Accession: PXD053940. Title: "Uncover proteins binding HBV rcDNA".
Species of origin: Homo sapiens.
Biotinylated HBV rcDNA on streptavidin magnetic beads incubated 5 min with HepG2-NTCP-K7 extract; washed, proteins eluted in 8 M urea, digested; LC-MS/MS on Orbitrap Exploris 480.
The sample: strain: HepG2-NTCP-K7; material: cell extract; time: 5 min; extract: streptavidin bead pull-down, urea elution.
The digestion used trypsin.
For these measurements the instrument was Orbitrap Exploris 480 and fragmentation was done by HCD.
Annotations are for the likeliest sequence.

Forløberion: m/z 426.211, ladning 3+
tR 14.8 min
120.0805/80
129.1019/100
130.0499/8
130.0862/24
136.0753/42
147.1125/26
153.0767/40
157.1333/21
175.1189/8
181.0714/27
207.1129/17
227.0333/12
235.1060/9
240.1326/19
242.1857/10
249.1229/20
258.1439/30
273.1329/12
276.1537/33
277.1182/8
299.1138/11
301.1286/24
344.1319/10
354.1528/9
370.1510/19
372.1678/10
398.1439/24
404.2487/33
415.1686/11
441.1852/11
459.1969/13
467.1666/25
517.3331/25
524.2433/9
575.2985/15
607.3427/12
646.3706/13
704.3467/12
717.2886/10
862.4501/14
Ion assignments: 147.1125: y1; 276.1537: y2; 404.2487: y3; 517.3331: y4; 646.3706: y5; 862.4501: y7; 181.0714: b1; 344.1319: b2; 415.1686: b3; 129.1019: y1-H2O; 130.0862: y1-NH3; 258.1439: y2-H2O; 153.0767: a1; 136.0753: imm Y
Match: [+43.0058]-HYASEEIKEK - 0.75
Neutral mass: 1275.611 Da